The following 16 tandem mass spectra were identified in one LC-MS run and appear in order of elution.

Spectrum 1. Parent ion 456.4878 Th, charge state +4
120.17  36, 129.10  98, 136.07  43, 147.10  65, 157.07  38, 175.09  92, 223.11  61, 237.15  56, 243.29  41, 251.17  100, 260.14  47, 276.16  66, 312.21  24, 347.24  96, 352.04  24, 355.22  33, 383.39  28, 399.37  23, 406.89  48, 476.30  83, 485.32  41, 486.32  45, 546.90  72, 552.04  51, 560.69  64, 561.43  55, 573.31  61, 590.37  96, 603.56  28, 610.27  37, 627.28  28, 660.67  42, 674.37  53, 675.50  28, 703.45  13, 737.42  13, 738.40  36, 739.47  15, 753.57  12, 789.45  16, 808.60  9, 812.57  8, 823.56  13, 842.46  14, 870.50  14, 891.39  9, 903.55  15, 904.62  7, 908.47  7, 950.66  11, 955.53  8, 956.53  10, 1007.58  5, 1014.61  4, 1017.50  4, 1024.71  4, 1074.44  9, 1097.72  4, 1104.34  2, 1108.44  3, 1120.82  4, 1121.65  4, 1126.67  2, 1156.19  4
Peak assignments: y1 +R (175.09); y2 +T (276.16); y3 +A (347.24); y4 +E (476.30); y5 +N (590.37); y6 +I (703.45); b2 +HL (251.17); b5 +TEE (610.27); b6 +K (738.40); b9 +PDG (1007.58); b10²⁺ +L (560.69); b12²⁺ +IN (674.37); y1-H2O (157.07); a2 (223.11); b6 M+1 (739.47)
Plausible peptides:
- HLTEEKPDGLINEATR [99%]
Monoisotopic mass: 1821.9221 Da | Explained intensity: 41% | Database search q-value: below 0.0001 | Stretches of unproven order: H1-L2, T3-E5, P7-G9

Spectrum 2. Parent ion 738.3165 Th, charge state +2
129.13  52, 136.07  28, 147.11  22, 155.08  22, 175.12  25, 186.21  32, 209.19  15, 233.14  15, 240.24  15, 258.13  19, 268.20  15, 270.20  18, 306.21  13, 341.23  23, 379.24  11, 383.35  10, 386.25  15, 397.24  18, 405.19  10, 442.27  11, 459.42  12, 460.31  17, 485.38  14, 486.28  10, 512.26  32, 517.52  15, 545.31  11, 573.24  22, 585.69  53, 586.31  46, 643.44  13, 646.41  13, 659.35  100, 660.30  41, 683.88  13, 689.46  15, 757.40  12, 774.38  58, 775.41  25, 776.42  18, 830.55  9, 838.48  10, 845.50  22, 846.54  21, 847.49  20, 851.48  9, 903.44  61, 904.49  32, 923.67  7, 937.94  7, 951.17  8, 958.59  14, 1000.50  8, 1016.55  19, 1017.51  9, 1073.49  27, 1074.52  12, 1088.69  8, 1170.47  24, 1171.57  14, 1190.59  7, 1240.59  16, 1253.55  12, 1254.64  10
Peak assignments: y1 +R (175.12); y4 +GLN (459.42); y6 +PC (659.35); y7 +D (774.38); y8 +E (903.44); y9 +L (1016.55); y10 +G (1073.49); y11 +P (1170.47); y11²⁺ (585.69); y12²⁺ +D (643.44); b3 +SCD (306.21); b5 +PG (460.31); b6 +L (573.24); y4-NH3 or b5-H2O (442.27); y5-NH3 or a6 (545.31); y6 M+1 (660.30); y7 M+1 (775.41); y8 M+1 (904.49); y9 M+1 (1017.51); y10 M+1 (1074.52); y11 M+1 (1171.57)
Plausible peptides:
- SCDPGLEDPCGLNR [90%]

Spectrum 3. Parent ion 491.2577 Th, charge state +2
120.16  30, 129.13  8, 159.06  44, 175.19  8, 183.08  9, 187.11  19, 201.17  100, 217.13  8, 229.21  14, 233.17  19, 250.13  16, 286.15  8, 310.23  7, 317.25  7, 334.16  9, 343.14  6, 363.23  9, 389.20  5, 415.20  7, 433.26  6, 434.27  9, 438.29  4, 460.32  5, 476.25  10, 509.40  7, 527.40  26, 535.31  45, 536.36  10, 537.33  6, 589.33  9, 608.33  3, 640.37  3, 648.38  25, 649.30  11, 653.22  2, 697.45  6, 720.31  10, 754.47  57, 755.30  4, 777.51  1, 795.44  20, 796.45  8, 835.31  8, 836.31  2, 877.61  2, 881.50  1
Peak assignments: y2 +CK (250.13); y3 +I (363.23); y4 +A (434.27); y5 +T (535.31); y6 +I (648.38); y7 +F (795.44); b2 +DA (187.11); b3 +F (334.16); b8 (835.31); y1-H2O (129.13); y2-NH3 (233.17); y7-H2O (777.51); y7-H2O²⁺ (389.20); a2 (159.06); immonium F (120.16); y5 M+1 (536.36); y6 M+1 (649.30); y7 M+1 (796.45); b8 M+1 (836.31)
Plausible peptides:
- DAFITAICK [90%]

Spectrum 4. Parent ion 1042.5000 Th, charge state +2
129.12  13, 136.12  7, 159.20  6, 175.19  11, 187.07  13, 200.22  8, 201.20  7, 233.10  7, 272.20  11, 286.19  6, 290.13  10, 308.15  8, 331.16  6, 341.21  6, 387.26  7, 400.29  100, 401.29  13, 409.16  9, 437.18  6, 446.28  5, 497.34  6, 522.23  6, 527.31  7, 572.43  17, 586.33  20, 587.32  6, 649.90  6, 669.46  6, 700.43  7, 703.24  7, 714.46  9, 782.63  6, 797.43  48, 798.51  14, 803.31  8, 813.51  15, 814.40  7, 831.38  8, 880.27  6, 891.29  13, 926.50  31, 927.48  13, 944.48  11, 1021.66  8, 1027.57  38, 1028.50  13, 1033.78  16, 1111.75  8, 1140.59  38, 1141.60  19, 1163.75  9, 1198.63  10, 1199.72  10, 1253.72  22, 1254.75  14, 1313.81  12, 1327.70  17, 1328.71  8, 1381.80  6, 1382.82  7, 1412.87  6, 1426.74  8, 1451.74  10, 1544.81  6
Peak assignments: y3 +PRK (400.29); y5 +AD (586.33); y6 +N (700.43); y7 +P (797.43); y8 +E (926.50); y9 +T (1027.57); y10 +L (1140.59); y11 +I (1253.72); y12 +Q (1381.80); y13 +Y (1544.81); b2 +TM (233.10); b3 +G (290.13); b4 +F (437.18); b6 +CY (703.24); b7 +Q (831.38); b8 +I (944.48); y1-H2O (129.12); y2-NH3 (286.19); y4-H2O (497.34); b3-H2O (272.20); b5-H2O (522.23); a4 (409.16); a7 (803.31); precursor-H2O²⁺ (1033.78); immonium Y (136.12); y3 M+1 (401.29); y5 M+1 (587.32); y7 M+1 (798.51); y9 M+1 (1028.50); y10 M+1 (1141.60); y11 M+1 (1254.75)
Plausible peptides:
- TMGFCYQILTEPNADPRK [90%]

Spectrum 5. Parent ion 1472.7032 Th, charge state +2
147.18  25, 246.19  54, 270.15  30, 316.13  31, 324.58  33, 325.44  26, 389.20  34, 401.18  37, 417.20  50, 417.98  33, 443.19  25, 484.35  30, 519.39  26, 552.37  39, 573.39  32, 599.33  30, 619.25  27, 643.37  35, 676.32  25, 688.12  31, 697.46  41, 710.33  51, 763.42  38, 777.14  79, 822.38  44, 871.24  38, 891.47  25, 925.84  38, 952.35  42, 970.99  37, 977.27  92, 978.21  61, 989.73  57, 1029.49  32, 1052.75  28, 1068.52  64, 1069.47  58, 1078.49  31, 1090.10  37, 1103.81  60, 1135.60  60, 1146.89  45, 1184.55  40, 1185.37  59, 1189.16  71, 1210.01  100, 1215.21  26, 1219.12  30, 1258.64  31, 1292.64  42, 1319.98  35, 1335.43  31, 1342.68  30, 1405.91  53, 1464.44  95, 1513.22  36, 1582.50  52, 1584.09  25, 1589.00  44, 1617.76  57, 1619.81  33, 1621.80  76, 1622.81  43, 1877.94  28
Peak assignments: y1 +K (147.18); y3 +IE (389.20); y4 +Y (552.37); y6 +GT (710.33); y9 +MQV (1068.52); b6 (619.25); b7 +G (676.32); b4-H2O (417.20); b13-H2O (1258.64)
Plausible peptides:
- FASEIAGVDDLGTTGRGNDMQVGTYIEK [90%]
Monoisotopic mass: 2943.3920 Da | Explained intensity: 13% | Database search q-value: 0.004 | Stretches of unproven order: F1-A6, V8-D19, M20-V22, G23-T24, I26-E27

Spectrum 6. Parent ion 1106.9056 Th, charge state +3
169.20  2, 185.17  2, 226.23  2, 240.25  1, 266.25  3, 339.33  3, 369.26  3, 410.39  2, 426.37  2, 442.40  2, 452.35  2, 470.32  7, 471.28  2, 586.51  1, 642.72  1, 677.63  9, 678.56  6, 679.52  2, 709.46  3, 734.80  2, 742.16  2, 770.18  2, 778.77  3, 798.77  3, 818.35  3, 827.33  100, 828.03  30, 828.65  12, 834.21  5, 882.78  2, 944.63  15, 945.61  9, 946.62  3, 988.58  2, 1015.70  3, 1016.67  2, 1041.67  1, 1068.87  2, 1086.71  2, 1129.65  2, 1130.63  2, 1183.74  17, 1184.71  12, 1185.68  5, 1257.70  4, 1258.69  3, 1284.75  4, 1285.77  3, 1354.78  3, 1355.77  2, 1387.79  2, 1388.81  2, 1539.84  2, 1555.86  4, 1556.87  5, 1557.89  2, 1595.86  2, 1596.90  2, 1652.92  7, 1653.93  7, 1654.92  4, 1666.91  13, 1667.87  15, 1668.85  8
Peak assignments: y7²⁺ (339.33); y10 +PAV (944.63); y11 +A (1015.70); y12 +A (1086.71); y13 +P (1183.74); y14 +T (1284.75); y15 +C (1387.79); y17 +PA (1555.86); y18 +P (1652.92); y18²⁺ (827.33); b3 +GAP (226.23); b5 +SP (410.39); b12 (1041.67); b14 +SE (1257.70); b15 +P (1354.78); b18 +QLA (1666.91); b18²⁺ (834.21); y7 or b15²⁺ (677.63); y10 M+1 (945.61); y11 M+1 (1016.67); y13 M+1 (1184.71); b14 M+1 (1258.69); y14 M+1 (1285.77); b15 M+1 (1355.77); y15 M+1 (1388.81); y17 M+1 (1556.87); y18 M+1 (1653.93); b18 M+1 (1667.87)
Plausible peptides:
- GAPSPGVLGPHASEPQLAPPACTPAAPAVPGPPGPR [90%]

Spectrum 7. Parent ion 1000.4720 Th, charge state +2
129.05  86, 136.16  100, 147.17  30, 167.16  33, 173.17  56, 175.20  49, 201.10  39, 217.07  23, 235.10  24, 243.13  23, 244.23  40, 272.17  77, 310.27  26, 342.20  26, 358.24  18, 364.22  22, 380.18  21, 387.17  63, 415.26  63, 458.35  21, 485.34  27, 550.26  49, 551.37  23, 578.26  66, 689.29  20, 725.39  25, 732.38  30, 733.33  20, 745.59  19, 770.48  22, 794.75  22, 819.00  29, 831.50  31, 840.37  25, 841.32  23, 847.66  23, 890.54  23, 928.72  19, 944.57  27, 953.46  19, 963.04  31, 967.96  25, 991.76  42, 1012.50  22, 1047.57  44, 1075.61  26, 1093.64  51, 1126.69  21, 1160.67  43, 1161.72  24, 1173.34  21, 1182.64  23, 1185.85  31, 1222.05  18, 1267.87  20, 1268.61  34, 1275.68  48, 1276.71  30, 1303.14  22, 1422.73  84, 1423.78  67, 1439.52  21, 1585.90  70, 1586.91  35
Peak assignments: y1 +R (175.20); y6 (732.38); y7 +V (831.50); y8 +L (944.57); y9 +C (1047.57); y10 +L (1160.67); y11 +D (1275.68); y12 +F (1422.73); y13 +Y (1585.90); y15²⁺ +GH (890.54); b4 (415.26); b5 +Y (578.26); b6 +F (725.39); b7 +D (840.37); b8 +L (953.46); b11 +CLV (1268.61); a5 (550.26); precursor-H2O²⁺ (991.76); immonium Y (136.16); y10 M+1 (1161.72); y11 M+1 (1276.71); y12 M+1 (1423.78); y13 M+1 (1586.91)
Plausible peptides:
- GYGHYFDLCLVNSNLER [90%]

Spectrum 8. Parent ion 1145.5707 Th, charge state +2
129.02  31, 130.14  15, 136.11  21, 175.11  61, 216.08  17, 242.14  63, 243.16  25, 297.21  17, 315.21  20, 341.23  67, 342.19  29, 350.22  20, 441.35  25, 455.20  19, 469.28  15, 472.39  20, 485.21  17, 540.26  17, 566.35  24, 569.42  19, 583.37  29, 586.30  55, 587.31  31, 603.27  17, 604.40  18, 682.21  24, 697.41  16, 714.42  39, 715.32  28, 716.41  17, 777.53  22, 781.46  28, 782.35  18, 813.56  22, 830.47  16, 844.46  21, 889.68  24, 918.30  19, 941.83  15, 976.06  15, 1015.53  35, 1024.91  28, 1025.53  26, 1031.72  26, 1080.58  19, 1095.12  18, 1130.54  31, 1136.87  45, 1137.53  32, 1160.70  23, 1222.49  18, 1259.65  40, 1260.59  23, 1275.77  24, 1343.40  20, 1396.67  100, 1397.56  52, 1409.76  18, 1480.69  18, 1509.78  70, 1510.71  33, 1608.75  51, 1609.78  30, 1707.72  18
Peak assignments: y1 +R (175.11); y4 +CFD (540.26); y8 (1015.53); y9 +D (1130.54); y10 +E (1259.65); y11 +H (1396.67); y12 +I (1509.78); y13 +V (1608.75); y14 +V (1707.72); b2 +LQ (242.14); b3 +V (341.23); b4 +N (455.20); b5 +Q (583.37); b7 +VV (781.46); b9 +IH (1031.72); b10 +E (1160.70); b11 +D (1275.77); b5-NH3 (566.35); precursor-H2O²⁺ (1136.87); precursor-NH3²⁺ (1137.53); b7 M+1 (782.35); y10 M+1 (1260.59); y11 M+1 (1397.56); y12 M+1 (1510.71); y13 M+1 (1609.78)
Plausible peptides:
- LQVNQVVIHEDFIQSCFDR [90%]

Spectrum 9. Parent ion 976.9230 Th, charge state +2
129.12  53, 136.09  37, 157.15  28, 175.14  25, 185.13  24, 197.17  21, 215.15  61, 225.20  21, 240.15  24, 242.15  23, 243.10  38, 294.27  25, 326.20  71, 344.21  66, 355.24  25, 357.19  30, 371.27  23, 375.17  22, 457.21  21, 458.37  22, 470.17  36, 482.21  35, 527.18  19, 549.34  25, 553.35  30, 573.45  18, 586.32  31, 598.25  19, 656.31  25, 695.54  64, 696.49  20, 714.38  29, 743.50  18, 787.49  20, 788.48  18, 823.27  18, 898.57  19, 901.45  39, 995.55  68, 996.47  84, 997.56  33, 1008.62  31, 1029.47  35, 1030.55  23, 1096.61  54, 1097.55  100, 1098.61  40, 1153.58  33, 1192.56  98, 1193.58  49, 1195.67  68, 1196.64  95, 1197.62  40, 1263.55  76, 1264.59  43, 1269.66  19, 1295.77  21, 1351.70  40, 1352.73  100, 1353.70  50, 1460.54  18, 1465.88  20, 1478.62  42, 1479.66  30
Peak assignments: y2 +FK (294.27); y4 +GM (482.21); y5 +A (553.35); y6 +C (656.31); y7 +M (787.49); y8 +N (901.45); y9 +Q (1029.47); y10 +Y (1192.56); y11 +A (1263.55); y13 +SQ (1478.62); b2 +EI (243.10); b3 +T (344.21); y1-H2O (129.12); y13-H2O (1460.54); b2-H2O (225.20); b3-H2O (326.20); b4-H2O (457.21); b7-H2O (743.50); a2 (215.15); immonium Y (136.09); y9 M+1 (1030.55); y10 M+1 (1193.58); y11 M+1 (1264.59); y13 M+1 (1479.66)
Plausible peptides:
- EITMSQAYQNMCAGMFK [90%]

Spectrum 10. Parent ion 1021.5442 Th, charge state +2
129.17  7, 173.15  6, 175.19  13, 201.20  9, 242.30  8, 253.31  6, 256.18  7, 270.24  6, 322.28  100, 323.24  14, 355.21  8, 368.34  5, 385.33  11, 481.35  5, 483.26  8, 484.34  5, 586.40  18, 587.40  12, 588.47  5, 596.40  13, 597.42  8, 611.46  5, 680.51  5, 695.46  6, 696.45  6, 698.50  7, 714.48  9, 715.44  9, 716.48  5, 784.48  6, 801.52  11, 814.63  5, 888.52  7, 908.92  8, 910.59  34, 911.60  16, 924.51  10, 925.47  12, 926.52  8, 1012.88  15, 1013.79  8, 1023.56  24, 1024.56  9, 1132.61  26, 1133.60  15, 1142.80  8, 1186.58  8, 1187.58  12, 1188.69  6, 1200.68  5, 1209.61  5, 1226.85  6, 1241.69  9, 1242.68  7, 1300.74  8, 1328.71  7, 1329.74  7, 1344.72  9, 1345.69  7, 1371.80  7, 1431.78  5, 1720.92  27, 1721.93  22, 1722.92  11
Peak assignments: y1 +R (175.19); y2 +F (322.28); y7 (801.52); y8 +S (888.52); y10 +MI (1132.61); y12 +PD (1344.72); y13 +S (1431.78); b2 +LR (270.24); b3 +D (385.33); b5 +IL (611.46); b6 +S (698.50); b8 +PD (910.59); b11 +MIS (1241.69); b16 (1720.92); y7-NH3 (784.48); b2-NH3 (253.31); b3-NH3 (368.34); b4-NH3 (481.35); b6-H2O (680.51); b9-H2O (1023.56); a2 (242.30); precursor-H2O²⁺ (1012.88); b8 M+1 (911.60); y10 M+1 (1133.60); b11 M+1 (1242.68); y12 M+1 (1345.69); b16 M+1 (1721.93)
Plausible peptides:
- LRDILSPDMISPPLGDFR [99%]
Monoisotopic mass: 2041.0666 Da | Explained intensity: 57% | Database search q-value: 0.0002 | Stretches of unproven order: L1-R2, P7-D8, M9-I10, P12-D16

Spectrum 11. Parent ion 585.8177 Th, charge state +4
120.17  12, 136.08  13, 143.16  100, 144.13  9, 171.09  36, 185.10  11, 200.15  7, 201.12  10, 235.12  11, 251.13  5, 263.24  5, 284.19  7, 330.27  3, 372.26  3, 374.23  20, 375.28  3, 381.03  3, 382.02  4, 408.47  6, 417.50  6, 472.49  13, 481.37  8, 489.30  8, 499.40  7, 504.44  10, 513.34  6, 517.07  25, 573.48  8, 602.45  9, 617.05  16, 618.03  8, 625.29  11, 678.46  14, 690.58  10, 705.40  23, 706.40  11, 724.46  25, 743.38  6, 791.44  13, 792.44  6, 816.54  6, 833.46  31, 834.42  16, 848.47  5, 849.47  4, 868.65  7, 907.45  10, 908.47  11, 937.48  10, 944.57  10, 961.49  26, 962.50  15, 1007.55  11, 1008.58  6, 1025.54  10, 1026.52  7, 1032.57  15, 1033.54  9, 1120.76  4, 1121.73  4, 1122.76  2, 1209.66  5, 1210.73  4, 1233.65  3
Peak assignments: y3 +KAR (374.23); y4 +D (489.30); y5 +I (602.45); y6 +C (705.40); y7 +Q (833.46); y8 +Q (961.49); y9 +A (1032.57); y10²⁺ +L (573.48); y11²⁺ +S (617.05); y15²⁺ (868.65); y16³⁺ +H (625.29); b2 +AV (171.09); b3 +L (284.19); b8 (848.47); b9-NH3 (944.57); a2 (143.16); b13²⁺ or y12²⁺ (690.58); immonium F (120.17); y3 M+1 (375.28); y6 M+1 (706.40); y7 M+1 (834.42); y8 M+1 (962.50); y9 M+1 (1033.54)
Plausible peptides:
- AVLALHQDLFSLAQQCIDKAR [90%]

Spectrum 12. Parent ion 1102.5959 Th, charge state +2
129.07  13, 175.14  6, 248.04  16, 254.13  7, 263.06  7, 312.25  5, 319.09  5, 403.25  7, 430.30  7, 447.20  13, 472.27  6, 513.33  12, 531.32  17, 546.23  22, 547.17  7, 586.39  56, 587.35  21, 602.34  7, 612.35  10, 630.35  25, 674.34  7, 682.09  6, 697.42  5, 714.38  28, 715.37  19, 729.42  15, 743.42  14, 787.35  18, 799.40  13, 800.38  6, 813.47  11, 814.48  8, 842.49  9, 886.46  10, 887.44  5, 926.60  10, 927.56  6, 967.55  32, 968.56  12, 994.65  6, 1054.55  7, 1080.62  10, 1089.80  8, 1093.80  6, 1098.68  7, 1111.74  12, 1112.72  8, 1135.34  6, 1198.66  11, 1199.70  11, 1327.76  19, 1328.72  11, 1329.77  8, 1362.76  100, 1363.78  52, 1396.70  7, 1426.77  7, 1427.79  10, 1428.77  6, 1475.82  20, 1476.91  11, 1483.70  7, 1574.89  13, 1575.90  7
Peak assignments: y1 +R (175.14); y4 +GGN (403.25); y8 (799.40); y10 +PA (967.55); y11 +L (1080.62); y14 +PGQ (1362.76); y14²⁺ (682.09); y15 +L (1475.82); y16 +V (1574.89); b6 (531.32); b7 +V (630.35); b8 +V (729.42); b9 +L (842.49); b3-H2O (254.13); b6-H2O (513.33); b7-H2O (612.35); a7 (602.34); precursor-H2O²⁺ (1093.80); y8 M+1 (800.38); y10 M+1 (968.56); y14 M+1 (1363.78); y15 M+1 (1476.91); y16 M+1 (1575.90)
Plausible peptides:
- VTAVCGVVLPGQLPAPGELGGNR [90%]

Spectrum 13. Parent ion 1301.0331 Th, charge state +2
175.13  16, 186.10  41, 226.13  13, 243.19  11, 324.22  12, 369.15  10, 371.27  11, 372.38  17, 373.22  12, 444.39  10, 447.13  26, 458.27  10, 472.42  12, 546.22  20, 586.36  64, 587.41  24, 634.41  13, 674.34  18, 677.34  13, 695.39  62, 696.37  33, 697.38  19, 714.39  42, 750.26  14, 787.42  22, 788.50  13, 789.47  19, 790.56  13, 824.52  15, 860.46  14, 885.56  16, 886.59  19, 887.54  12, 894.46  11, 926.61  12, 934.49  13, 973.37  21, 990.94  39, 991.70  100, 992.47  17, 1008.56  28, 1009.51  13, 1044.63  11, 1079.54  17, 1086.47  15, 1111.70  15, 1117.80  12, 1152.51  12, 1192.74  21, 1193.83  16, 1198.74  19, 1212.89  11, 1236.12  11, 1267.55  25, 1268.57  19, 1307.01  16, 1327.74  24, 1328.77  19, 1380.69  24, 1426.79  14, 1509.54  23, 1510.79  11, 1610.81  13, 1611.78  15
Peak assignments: y5 (634.41); y7 +ME (894.46); y9 +EE (1152.51); y10 +D (1267.55); y11 +L (1380.69); y12 +E (1509.54); y13 +T (1610.81); y15²⁺ +QL (926.61); y16²⁺ +E (990.94); b7 (750.26); b8-H2O (860.46); b9-H2O (973.37); b2 or y1 (175.13); y10 M+1 (1268.57); y13 M+1 (1611.78)
Plausible peptides:
- SSSDDEEQLTELDEEMENEICR [90%]

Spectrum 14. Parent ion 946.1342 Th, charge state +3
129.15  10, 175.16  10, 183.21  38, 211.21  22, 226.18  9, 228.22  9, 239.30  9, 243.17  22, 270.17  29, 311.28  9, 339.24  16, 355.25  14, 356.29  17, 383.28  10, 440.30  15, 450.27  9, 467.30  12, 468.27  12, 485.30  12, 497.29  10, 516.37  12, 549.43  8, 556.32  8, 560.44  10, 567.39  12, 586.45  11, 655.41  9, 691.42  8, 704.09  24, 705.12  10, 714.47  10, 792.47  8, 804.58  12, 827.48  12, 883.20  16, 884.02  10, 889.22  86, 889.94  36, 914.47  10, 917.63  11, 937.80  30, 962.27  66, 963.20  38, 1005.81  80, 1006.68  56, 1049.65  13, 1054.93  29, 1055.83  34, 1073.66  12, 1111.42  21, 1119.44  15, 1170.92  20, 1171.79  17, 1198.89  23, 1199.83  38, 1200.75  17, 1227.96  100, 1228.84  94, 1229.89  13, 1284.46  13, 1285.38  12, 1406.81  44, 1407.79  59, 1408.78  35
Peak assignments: y1 +R (175.16); y6 (560.44); y7 +M (691.42); y8 +L (804.58); y9 +L (917.63); y18²⁺ (962.27); y19²⁺ +S (1005.81); y21²⁺ +QV (1119.44); y22²⁺ +C (1170.92); y24²⁺ +GG (1227.96); y25²⁺ +L (1284.46); y26³⁺ +P (889.22); b3 +GDP (270.17); b4 +L (383.28); b5 +G (440.30); b6 +G (497.29); b9 +CQV (827.48); b10 +S (914.47); b21²⁺ (1073.66); y5-H2O (485.30); a4 (355.25)
Plausible peptides:
- GDPLGGCQVSPEGYAHLTHLLMGLASGR [90%]

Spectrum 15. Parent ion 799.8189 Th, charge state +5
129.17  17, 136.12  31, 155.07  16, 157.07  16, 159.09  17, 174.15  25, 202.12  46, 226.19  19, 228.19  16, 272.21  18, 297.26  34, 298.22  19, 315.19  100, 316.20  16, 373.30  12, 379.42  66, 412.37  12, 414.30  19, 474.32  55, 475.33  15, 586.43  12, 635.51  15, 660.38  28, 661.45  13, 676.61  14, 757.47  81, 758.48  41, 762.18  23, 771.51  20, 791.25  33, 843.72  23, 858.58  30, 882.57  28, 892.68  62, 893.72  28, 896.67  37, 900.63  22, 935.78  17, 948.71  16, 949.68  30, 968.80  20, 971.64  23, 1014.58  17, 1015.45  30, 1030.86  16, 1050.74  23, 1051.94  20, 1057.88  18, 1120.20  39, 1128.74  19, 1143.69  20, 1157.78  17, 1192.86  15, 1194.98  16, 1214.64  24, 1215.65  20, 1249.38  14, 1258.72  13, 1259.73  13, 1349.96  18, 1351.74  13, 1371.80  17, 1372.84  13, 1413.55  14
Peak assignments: y2 +PR (272.21); y3 +T (373.30); y4 +T (474.32); y5 +W (660.38); y6 +P (757.47); y6²⁺ (379.42); y8 +EQ (1014.58); y10 +SL (1214.64); y11 +H (1351.74); y11²⁺ (676.61); y15²⁺ (892.68); y17²⁺ +YI (1030.86); y19²⁺ +PV (1128.74); y21²⁺ +AG (1192.86); y22²⁺ +L (1249.38); y28³⁺ (1057.88); y32³⁺ (1194.98); b2 +NS (202.12); b3 +L (315.19); b4 +V (414.30); b19²⁺ (968.80); y1-H2O (157.07); b3-H2O (297.26); a2 (174.15); immonium Y (136.12); immonium W (159.09); y4 M+1 (475.33); y5 M+1 (661.45); y6 M+1 (758.48)
Plausible peptides:
- NSLVGPAWQTGLHHLAGPVYIFAITHSLEQPWTTPR [99%]
Monoisotopic mass: 3994.0642 Da | Explained intensity: 54% | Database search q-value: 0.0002 | Stretches of unproven order: N1-S2, G5-W8, Q9-H14, A16-G17, P18-V19, Y20-I21, F22-T25, S27-L28, E29-Q30, P35-R36

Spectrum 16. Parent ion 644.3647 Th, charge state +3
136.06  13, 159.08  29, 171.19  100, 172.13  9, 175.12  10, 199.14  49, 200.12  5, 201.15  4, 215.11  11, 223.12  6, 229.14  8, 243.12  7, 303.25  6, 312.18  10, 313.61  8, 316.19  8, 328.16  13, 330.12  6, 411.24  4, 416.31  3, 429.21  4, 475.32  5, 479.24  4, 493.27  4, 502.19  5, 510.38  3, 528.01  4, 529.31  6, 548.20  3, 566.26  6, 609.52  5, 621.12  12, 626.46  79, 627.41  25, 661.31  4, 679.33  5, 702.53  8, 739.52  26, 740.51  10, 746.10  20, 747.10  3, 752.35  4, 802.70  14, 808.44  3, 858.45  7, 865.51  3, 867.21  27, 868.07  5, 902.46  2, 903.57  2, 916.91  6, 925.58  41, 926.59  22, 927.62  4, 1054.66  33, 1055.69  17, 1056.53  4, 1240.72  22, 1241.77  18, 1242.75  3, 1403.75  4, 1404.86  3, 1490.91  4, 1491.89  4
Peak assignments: y1 +R (175.12); y2 +K (303.25); y3 +L (416.31); y4 +L (529.31); y5 +P (626.46); y6 +L (739.52); y7 +W (925.58); y8 +E (1054.66); y8²⁺ (528.01); y9 +W (1240.72); y9²⁺ (621.12); y10 +Y (1403.75); y10²⁺ (702.53); y11 +S (1490.91); y11²⁺ (746.10); y12²⁺ +L (802.70); y13²⁺ +E (867.21); b2 +VV (199.14); b3 +E (328.16); b5-H2O (510.38); a2 (171.19); immonium Y (136.06); immonium W (159.08); y5 M+1 (627.41); y6 M+1 (740.51); y7 M+1 (926.59); y8 M+1 (1055.69); y9 M+1 (1241.77); y10 M+1 (1404.86); y11 M+1 (1491.89)
Plausible peptides:
- VVELSYWEWLPLLKR [99%]
Monoisotopic mass: 1930.0717 Da | Explained intensity: 78% | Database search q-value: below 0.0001 | Stretches of unproven order: none

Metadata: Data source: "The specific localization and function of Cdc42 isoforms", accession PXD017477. Sample: Homo sapiens. Sample conditions: strain: HEK; material: cell lysate; extract: GFP-Trap immunoprecipitation, on-bead trypsin/LysC digest; time: 2 days after transfection. enzyme=trypsin. Instrument: Orbitrap Fusion, HCD. Low-resolution MS/MS; allow 0.5 m/z on fragment masses.